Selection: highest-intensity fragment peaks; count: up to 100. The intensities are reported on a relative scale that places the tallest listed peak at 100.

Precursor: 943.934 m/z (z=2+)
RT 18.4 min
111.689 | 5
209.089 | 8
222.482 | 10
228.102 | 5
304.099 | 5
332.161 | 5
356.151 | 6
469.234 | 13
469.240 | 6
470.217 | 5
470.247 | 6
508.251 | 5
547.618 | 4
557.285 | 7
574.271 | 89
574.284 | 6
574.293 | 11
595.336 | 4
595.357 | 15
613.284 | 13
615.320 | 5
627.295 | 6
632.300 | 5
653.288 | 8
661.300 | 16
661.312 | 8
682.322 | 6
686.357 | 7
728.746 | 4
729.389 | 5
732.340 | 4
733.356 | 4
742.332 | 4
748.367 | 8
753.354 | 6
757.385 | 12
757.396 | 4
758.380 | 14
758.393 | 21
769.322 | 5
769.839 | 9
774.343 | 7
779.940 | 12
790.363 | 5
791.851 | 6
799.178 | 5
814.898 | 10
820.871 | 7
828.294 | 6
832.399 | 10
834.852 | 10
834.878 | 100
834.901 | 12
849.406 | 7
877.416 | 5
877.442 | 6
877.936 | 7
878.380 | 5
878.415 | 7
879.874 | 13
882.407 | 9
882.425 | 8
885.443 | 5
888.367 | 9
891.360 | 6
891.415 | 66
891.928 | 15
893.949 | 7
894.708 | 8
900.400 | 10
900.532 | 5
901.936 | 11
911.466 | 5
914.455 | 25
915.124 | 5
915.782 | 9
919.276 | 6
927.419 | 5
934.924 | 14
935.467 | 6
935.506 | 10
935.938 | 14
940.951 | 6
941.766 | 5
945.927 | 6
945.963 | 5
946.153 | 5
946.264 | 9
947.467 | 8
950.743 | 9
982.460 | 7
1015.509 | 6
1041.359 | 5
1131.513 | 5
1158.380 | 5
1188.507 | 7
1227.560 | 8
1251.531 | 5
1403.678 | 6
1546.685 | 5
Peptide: YPAKPEAPGEDASPEELS
Confidence: confident
Modified residues: none
Elemental formula: C82H123N19O32
Calculated mass: 1885.8582 Da
Protein: Peptide YY (Pyy, Q9EPS2)
Taxon: Mus musculus
Measured neutral mass: 1885.853 Da
Order taken from the database: Y1-A3, K4-E6, P8-G9, E10-D11, P14-E16
Fragment ions: 574.271 y_5, 661.300 y_6, 732.340 y_7, 332.161 b_3, 686.357 b_6, 757.385 b_7, 911.466 b_9, 834.878 b_16++, 891.415 b_17++, 769.839 y_15-NH3++, 882.407 b_17-H2O++, 729.389 a_7, 934.924 precursor-H2O++

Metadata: The material is from Mus musculus. The sample: material: pancreas; extract: endogenous peptide extract. The workflow contained no protease digestion step. Mass spectrometer used: timsTOF HT.